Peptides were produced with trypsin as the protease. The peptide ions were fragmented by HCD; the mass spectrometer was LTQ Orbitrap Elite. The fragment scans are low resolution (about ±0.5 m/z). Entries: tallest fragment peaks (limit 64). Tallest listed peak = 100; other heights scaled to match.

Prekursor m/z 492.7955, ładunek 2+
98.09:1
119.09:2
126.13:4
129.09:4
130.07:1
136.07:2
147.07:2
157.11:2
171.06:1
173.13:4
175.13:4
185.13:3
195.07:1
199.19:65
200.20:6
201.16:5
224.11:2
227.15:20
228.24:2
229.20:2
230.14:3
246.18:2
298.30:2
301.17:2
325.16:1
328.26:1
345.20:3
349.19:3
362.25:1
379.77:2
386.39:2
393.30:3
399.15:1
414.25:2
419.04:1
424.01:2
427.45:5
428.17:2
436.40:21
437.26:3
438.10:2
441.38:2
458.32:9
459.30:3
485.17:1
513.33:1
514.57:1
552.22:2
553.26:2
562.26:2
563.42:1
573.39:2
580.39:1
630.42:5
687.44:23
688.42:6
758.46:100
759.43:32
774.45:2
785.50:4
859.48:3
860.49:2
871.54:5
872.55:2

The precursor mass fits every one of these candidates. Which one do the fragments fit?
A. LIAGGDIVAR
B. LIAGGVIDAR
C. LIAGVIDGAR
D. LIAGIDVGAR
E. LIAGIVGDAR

A

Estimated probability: 0.99
Annotation: 758.46 is y8, 199.19 is a2, 759.43 is y8 isotope, 687.44 is y7, 436.40 is y9++, 227.15 is b2, 458.32 is y4, 688.42 is y7 isotope, 630.42 is y6, 871.54 is y9, 175.13 is y1, 345.20 is y3, 459.30 is y4 isotope, 298.30 is b3, 872.55 is y9 isotope